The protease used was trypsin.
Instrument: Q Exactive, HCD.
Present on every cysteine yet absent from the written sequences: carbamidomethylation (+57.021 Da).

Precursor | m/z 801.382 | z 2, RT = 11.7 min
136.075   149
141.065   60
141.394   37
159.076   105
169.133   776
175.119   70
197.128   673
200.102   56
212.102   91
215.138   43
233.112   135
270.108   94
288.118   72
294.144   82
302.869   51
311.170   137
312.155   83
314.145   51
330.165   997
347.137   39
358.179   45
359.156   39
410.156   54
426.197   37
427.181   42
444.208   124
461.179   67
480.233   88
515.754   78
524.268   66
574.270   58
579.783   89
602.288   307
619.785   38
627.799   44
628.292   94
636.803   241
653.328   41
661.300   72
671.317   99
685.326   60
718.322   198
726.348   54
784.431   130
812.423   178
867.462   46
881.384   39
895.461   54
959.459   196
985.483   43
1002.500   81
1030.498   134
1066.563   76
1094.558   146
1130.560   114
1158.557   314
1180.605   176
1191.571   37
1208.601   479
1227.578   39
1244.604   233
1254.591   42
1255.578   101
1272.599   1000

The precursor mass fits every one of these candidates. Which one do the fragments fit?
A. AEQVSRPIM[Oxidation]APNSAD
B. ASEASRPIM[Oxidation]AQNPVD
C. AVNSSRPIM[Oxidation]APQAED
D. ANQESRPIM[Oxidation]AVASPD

B
Matched b and y ion counts: 0 for A, 17 for B, 0 for C and 1 for D.

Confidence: 99%
Annotated peaks:
m/z 141.065: b2-H2O
m/z 159.076: b2
m/z 169.133: internal PV-CO
m/z 197.128: internal PV
m/z 200.102: internal AQ
m/z 212.102: internal NP
m/z 233.112: y2
m/z 270.108: b3-H2O
m/z 288.118: b3
m/z 311.170: internal NPV
m/z 312.155: y3-H2O
m/z 314.145: internal AQN
m/z 330.165: y3
m/z 347.137: internal M[Oxidation]AQ
m/z 358.179: internal PIM[Oxidation]
m/z 359.156: b4
m/z 426.197: y4-H2O
m/z 427.181: y4-NH3
m/z 444.208: y4
m/z 461.179: internal M[Oxidation]AQN
m/z 480.233: b9++
m/z 515.754: b10++
m/z 579.783: b11++
m/z 602.288: b6
m/z 627.799: b12-H2O++
m/z 628.292: b12-NH3++
m/z 636.803: b12++
m/z 671.317: internal PIM[Oxidation]AQN
m/z 685.326: b13++
m/z 726.348: b14-NH3++
m/z 784.431: a8
m/z 812.423: b8
m/z 895.461: b9-CH4SO
m/z 959.459: b9
m/z 1002.500: a10
m/z 1030.498: b10
m/z 1094.558: b11-CH4SO
m/z 1130.560: a11
m/z 1158.557: b11
m/z 1208.601: b12-CH4SO
m/z 1244.604: a12
m/z 1254.591: b12-H2O
m/z 1255.578: b12-NH3
m/z 1272.599: b12